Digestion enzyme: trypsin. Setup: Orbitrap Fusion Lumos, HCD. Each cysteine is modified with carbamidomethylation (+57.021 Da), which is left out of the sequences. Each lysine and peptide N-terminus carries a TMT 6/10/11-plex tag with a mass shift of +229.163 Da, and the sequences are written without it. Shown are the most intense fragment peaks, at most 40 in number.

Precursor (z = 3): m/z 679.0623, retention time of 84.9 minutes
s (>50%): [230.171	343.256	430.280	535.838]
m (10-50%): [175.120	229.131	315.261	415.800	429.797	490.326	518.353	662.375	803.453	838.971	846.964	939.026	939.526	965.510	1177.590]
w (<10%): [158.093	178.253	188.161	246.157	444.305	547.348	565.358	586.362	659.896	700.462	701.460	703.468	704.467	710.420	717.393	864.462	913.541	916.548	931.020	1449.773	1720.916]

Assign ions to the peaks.
158.093 → y1-NH3
175.120 → y1
229.131 → y2-NH3
230.171 → intact tag
246.157 → y2
315.261 → a1
343.256 → b1
429.797 → b4^2+
430.280 → y4
444.305 → b2
535.838 → b6^2+
586.362 → b7^2+
659.896 → b8^2+
710.420 → b9^2+
717.393 → y7
803.453 → b11^2+
838.971 → b12^2+
846.964 → y14^2+
864.462 → y8
965.510 → y9
1177.590 → y11

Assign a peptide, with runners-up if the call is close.
LTGKPDTFTADALAR
Confidence: high

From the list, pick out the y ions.
y1, y2, y4, y7, y8, y9, y11 and y14.